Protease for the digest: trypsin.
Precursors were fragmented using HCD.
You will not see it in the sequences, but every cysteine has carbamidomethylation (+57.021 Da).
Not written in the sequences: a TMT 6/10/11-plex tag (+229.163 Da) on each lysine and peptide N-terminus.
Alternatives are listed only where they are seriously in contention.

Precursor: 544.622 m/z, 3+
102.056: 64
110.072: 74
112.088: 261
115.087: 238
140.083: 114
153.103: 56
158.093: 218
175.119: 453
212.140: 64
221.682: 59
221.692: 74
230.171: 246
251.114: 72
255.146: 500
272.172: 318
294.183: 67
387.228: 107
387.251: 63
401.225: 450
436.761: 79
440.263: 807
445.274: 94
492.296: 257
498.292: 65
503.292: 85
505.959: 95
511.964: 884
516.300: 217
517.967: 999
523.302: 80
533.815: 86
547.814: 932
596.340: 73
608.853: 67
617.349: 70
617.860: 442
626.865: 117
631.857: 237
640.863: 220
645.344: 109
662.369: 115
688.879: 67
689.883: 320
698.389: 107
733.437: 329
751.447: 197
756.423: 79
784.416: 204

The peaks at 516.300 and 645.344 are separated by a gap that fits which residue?
The gap comes to 129.044. The residue that fits is glutamate (E), residue mass 129.043.

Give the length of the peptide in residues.
13 residues.

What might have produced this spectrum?
GGATERPLT(ph)PAPR - 99%

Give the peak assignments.
y1 +R 175.119
y2 +P 272.172
y4 +PA 440.263
b4 516.300
b5 +E 645.344
b6++ +R 401.225
y1-NH3 158.093
y2-NH3 255.146
y5-H3PO4 523.302
y7-H3PO4 733.437
y8-H3PO4++ 445.274
b4-H2O 498.292
b6-NH3 784.416
b9-H3PO4++ 547.814
b10-H3PO4++ 596.340
b11-H3PO4++ 631.857
a5 617.349
precursor-H3PO4+++ 511.964
Imm-E 102.056
Imm-R-NH3 112.088
intact tag 230.171

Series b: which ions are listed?
b4, b5 and b6.

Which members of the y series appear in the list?
y1, y2 and y4.

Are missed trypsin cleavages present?
No, none.

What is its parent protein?
Trinucleotide repeat-containing gene 18 protein (Tnrc18, Q80WC3), residues 2069 to 2081.